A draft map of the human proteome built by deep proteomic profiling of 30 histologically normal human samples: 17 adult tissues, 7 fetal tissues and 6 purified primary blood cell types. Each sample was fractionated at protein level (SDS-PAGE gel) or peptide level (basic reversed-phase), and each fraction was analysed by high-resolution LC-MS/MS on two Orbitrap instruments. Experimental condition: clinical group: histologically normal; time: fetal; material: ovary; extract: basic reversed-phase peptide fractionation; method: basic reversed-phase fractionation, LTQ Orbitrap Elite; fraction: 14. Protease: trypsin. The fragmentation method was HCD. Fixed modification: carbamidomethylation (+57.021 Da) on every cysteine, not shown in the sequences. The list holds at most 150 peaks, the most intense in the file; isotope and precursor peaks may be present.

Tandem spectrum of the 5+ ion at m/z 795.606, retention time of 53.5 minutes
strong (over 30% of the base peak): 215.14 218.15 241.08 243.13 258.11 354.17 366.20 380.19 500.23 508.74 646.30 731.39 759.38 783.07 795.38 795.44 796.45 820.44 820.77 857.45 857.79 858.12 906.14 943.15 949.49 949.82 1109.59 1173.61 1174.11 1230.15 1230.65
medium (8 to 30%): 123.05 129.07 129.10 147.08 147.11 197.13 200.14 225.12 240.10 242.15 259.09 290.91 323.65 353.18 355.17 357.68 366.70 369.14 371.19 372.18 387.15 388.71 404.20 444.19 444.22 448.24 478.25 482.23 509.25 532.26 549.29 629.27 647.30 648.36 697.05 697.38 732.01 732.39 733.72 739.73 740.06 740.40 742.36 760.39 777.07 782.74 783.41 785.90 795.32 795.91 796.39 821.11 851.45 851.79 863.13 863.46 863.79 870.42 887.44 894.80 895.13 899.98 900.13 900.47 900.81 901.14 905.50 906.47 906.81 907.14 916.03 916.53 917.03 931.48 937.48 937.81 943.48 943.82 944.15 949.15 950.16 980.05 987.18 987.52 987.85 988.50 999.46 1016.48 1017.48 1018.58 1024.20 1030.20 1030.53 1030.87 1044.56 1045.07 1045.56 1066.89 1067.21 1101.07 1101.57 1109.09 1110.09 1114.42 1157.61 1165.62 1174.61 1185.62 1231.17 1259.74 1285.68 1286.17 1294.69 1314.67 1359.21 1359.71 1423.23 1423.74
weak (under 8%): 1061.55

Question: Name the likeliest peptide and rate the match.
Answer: KM[Oxidation]QQNIQELEEQLEEEESARQKLQLEKVTTEAK [firm]

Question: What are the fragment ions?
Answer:
* 147.11 = y1 +K
* 218.15 = y2 +A
* 448.24 = y4 +TE
* 549.29 = y5 +T
* 648.36 = y6 +V
* 905.50 = y8 +EK
* 1018.58 = y9 +L
* 980.05 = y17²⁺
* 1044.56 = y18²⁺ +E
* 1109.09 = y19²⁺ +E
* 739.73 = y19³⁺
* 1173.61 = y20²⁺ +E
* 782.74 = y20³⁺
* 1230.15 = y21²⁺ +L
* 820.44 = y21³⁺
* 863.13 = y22³⁺ +Q
* 906.14 = y23³⁺ +E
* 1423.23 = y24²⁺ +E
* 949.15 = y24³⁺
* 404.20 = b3 +KM[Oxidation]Q
* 532.26 = b4 +Q
* 646.30 = b5 +N
* 323.65 = b5²⁺
* 759.38 = b6 +I
* 380.19 = b6²⁺
* 887.44 = b7 +Q
* 444.22 = b7²⁺
* 1016.48 = b8 +E
* 508.74 = b8²⁺
* 129.10 = y1-H2O
* 200.14 = y2-H2O
* 1285.68 = y22-NH3²⁺
* 629.27 = b5-NH3
* 742.36 = b6-NH3
* 371.19 = b6-H2O²⁺
* 870.42 = b7-NH3
* 999.46 = b8-NH3
* 500.23 = b8-NH3²⁺
* 731.39 = a6
* 215.14 = int(EL-CO)
* 225.12 = int(EL-H2O)
* 240.10 = int(QE-H2O)
* 241.08 = int(EE-H2O)
* 242.15 = int(IQ)
* 243.13 = int(EL)
* 258.11 = int(QE)
* 259.09 = int(EE)
* 354.17 = int(ELE-H2O)
* 369.14 = int(EEQ-H2O)
* 372.18 = int(ELE)
* 387.15 = int(EEQ)
* 355.17 = int(ELE-H2O) isotope
* 509.25 = b8²⁺ isotope
* 647.30 = b5 isotope
* 732.39 = a6 isotope
* 740.06 = y19³⁺ isotope
* 740.40 = y19³⁺ 2nd isotope
* 760.39 = b6 isotope
* 783.07 = y20³⁺ isotope
* 783.41 = y20³⁺ 2nd isotope
* 820.77 = y21³⁺ isotope
* 821.11 = y21³⁺ 2nd isotope
* 863.46 = y22³⁺ isotope
* 863.79 = y22³⁺ 2nd isotope
* 906.47 = y23³⁺ isotope
* 906.81 = y23³⁺ 2nd isotope
* 907.14 = y23³⁺ 3rd isotope
* 949.49 = y24³⁺ isotope
* 949.82 = y24³⁺ 2nd isotope
* 950.16 = y24³⁺ 3rd isotope
* 1017.48 = b8 isotope
* 1045.07 = y18²⁺ isotope
* 1109.59 = y19²⁺ isotope
* 1110.09 = y19²⁺ 2nd isotope
* 1174.11 = y20²⁺ isotope
* 1174.61 = y20²⁺ 2nd isotope
* 1230.65 = y21²⁺ isotope
* 1286.17 = y22-NH3²⁺ isotope
* 1423.74 = y24²⁺ isotope

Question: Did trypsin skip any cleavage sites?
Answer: Yes, 4; the enzyme did not cut after K1, R20, K22 and K27.